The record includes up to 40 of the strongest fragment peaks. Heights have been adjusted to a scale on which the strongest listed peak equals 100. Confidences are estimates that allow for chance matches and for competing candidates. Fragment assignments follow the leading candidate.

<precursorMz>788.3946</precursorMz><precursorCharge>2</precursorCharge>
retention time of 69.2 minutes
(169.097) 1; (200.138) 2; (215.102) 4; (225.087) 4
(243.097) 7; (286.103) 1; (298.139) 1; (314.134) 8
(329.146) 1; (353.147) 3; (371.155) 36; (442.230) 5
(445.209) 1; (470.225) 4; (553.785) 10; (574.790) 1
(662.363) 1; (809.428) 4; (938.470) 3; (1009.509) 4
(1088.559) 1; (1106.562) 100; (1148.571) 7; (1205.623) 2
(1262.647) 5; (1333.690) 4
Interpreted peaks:
mz,ion
662.363,y5
809.428,y6
938.470,y7
1009.509,y8
1106.562,y9
553.785,y9++
1205.623,y10
1262.647,y11
1333.690,y12
243.097,b2
314.134,b3
371.155,b4
470.225,b5
1088.559,y9-H2O
225.087,b2-H2O
353.147,b4-H2O
215.102,a2
442.230,a5
169.097,PA internal
298.139,PAE internal
445.209,PAEF internal
Candidates:
1. (ac)-AEAGVPAEFSIWTR	99%
Mods: acetylation on the N-terminus | Molecular formula: C72H106N18O22 | Monoisotopic mass: 1574.7729 Da | Mass error: +1.1 ppm | Bonds covered: 8 of 13 | From protein: Filamin-A (FLNA, P21333) | Observed mass: 1574.775 Da

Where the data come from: Sample organism: Homo sapiens. The sample was digested using trypsin. Peptides were fragmented with HCD.